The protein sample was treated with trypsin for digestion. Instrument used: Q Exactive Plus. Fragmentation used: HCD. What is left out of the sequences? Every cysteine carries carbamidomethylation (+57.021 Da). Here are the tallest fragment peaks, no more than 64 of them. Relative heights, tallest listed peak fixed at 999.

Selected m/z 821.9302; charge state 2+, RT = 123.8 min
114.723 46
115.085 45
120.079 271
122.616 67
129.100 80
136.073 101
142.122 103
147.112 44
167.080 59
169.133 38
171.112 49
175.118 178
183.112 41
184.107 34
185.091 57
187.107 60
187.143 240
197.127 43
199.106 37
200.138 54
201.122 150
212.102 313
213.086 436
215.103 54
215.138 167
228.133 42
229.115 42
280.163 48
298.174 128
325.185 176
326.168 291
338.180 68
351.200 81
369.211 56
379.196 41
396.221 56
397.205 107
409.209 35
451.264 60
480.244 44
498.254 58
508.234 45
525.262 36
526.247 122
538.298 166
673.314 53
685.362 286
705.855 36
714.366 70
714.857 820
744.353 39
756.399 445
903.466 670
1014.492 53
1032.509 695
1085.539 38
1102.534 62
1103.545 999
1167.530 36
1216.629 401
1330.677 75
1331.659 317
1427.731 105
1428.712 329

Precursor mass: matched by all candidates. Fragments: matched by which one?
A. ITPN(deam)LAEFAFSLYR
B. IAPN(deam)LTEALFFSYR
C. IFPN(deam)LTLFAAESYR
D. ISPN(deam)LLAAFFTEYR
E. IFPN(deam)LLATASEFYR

A fits best. Matches (b and y ions) = 14 for A, 5 for B, 2 for C, 4 for D and 2 for E.

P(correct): 98%
Ions assigned: y1 175.118, y2 338.180, y3 451.264, y4 538.298, y5 685.362, y6 756.399, y7 903.466, y8 1032.509, y9 1103.545, y10 1216.629, y11 1331.659, y12 1428.712, y12^2 714.857, b2 215.138, y8-H2O 1014.492, y9-H2O 1085.539, y12-H2O^2 705.855, b2-H2O 197.127, b4-H2O 409.209, a2 187.143, internal TP-CO 171.112, internal SL-H2O 183.112, internal PN(deam)-CO 185.091, internal TP 199.106, internal SL 201.122, internal PN(deam) 213.086, internal N(deam)L 229.115, internal PN(deam)L 326.168, internal PN(deam)LA 397.205, internal PN(deam)LAE 526.247, internal PN(deam)LAEF 673.314, imm. F 120.079, imm. Y 136.073